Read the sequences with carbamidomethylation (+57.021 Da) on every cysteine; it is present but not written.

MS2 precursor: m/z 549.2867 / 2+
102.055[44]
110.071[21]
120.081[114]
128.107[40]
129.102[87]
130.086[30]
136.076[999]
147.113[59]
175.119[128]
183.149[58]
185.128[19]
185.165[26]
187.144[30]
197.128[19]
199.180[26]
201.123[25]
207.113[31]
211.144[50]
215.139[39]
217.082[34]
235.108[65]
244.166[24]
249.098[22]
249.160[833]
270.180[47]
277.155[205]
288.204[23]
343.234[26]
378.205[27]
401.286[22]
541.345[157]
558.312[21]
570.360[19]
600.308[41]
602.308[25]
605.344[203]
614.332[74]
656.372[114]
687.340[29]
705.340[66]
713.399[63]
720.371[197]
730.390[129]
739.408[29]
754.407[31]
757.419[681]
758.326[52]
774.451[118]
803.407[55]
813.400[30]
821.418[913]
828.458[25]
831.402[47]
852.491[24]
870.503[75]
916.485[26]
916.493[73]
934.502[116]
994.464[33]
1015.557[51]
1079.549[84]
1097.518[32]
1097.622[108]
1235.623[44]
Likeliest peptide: YLTDGM(+15.99)LLR
Estimated confidence: high, 99%
PTMs: oxidation on M6
Formula: C48H80N12O15S
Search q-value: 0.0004
Neutral mass: 1096.559 Da
Assignments:
y1: 175.119
y2: 288.204
y3: 401.286
y5: 605.344
y6: 720.371
y7: 821.418
y8: 934.502
b2: 277.155
b3: 378.205
y5-CH4SO: 541.345
y6-CH4SO: 656.372
y7-CH4SO: 757.419
y7-H2O: 803.407
y8-CH4SO: 870.503
y8-H2O: 916.493
a2: 249.160
LT-CO internal: 187.144
LT-H2O internal: 197.128
LT internal: 215.139
TD internal: 217.082
imm(Y): 136.076

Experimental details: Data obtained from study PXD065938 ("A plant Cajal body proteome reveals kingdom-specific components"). The sample was sourced from Nicotiana benthamiana. The sample: material: leaf nuclear fractions and isolated Cajal bodies; extract: fluorescence-activated sorted nuclei and particles, crosslink reversed; method: label-free, Orbitrap Exploris 480, top20 HCD; pooled peak list. Digestion of the proteins employed trypsin. Multiply charged fragments may be listed at their singly charged m/z, since the data were charge-deconvoluted.